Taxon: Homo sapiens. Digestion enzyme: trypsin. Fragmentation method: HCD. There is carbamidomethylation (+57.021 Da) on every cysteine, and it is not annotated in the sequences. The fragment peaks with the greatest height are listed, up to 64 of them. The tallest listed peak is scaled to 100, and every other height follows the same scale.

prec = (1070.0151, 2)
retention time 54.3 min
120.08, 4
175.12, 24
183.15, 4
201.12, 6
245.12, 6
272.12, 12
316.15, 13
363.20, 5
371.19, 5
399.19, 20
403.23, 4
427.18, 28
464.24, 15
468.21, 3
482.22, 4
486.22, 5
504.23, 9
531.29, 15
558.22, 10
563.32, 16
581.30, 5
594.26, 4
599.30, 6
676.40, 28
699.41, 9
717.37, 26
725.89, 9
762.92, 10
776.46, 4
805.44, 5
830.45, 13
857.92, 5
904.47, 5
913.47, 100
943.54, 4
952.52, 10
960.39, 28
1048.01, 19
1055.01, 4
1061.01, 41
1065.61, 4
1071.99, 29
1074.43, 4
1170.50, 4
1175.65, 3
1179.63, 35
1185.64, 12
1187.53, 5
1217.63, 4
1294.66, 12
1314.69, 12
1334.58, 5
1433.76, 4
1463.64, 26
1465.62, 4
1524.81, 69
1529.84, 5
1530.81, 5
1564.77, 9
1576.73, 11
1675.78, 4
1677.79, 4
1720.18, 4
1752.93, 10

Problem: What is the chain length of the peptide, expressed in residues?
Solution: A total of 18 residues.

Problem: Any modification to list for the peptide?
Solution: Yes. The peptide carries the following: cyclisation to pyroglutamate on the N-terminus.

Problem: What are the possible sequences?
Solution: [Gln->pyro-Glu]-QSDIMMRDNLFEIVTTSR
How sure: near certain, 99%
Runners-up: none

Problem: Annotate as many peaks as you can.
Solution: y1+ at 175.12, y3+ at 363.20, y4+ at 464.24, y5+ at 563.32, y6+ at 676.40, y7+ at 805.44, y8+ at 952.52, y9+ at 1065.61, y10+ at 1179.63, y11+ at 1294.66, y12++ at 725.89, y15++ at 913.47, b4+ at 427.18, b5+ at 558.22, b8+ at 960.39, b9+ at 1074.43, b10+ at 1187.53, b10++ at 594.26, b11+ at 1334.58, b12+ at 1463.64, b13+ at 1576.73, b14+ at 1675.78, y2-NH3+ at 245.12, y12-NH3+ at 1433.76, y12-NH3++ at 717.37, y13-NH3+ at 1564.77, y15-H2O++ at 904.47, b10-NH3+ at 1170.50, a4+ at 399.19, parent-H2O++ at 1061.01, int. VT at 201.12, int. SDI at 316.15, immonium F at 120.08

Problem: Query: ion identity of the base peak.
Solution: What appears at m/z 913.47 is y15++, namely the last 15 residues (IMMRDNLFEIVTTSR), charge 2+.

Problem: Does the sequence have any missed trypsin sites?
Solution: 1, on the C-terminal side of R7.

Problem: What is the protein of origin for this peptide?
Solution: Pleckstrin homology domain-containing family A member 1 (PLEKHA1, Q9HB21), residues 248 to 265.

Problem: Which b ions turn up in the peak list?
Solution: b4, b5, b8, b9, b10, b11, b12, b13 and b14.